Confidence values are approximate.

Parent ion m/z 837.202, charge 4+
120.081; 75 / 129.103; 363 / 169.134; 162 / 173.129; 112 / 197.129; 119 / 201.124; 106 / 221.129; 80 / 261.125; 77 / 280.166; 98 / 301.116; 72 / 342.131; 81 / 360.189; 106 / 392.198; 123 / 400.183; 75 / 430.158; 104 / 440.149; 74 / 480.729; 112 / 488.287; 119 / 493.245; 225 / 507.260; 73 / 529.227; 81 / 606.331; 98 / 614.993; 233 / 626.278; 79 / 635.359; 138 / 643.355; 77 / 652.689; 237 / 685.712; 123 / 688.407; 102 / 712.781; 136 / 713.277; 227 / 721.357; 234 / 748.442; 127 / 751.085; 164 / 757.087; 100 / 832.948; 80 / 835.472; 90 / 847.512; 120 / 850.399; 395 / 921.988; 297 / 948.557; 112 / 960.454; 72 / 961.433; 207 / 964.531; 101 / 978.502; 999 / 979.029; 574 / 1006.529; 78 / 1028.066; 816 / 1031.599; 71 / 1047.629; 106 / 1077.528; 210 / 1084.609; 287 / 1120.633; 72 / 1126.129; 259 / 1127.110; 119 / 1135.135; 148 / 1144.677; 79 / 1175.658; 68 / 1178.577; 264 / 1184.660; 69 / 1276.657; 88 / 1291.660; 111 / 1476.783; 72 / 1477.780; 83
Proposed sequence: KKDVYSGLDKHLIETDLVLTVQEDITNMK - fairly high, 90%
Modifications: none
Bond coverage: 13 of 28
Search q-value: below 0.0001
Protein: Small ribosomal subunit protein uS13 (rps13, Q6LXN1)
Organism: Methanococcus maripaludis
Identified fragments: 129.103 b2++, 173.129 internal TV-CO, 201.124 internal TV, 261.125 y2-NH3, 392.198 y3, 480.729 y8-H2O++, 493.245 y4, 606.331 y5, 614.993 b16+++, 652.689 b17+++, 685.712 b18+++, 721.357 y6, 757.087 b20+++, 832.948 parent-NH3++++, 850.399 y7, 921.988 b16++, 960.454 y8-H2O, 961.433 y8-NH3, 1006.529 b9, 1028.066 b18++, 1077.528 y9, 1084.609 b19++, 1126.129 b20-H2O++, 1135.135 b20++, 1175.658 b21-H2O++, 1178.577 y10, 1184.660 b21++, 1291.660 y11

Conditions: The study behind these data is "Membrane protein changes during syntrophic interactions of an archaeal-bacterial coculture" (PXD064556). The study covers Nitratidesulfovibrio vulgaris str. Hildenborough and Methanococcus maripaludis S2. Sample conditions: treatment: monoculture; material: whole cells; medium: CCMA medium, anaerobic, 37 °C; time: stationary phase. The protease used was trypsin. Acquisition details: instrument Orbitrap Exploris 480, fragmentation HCD.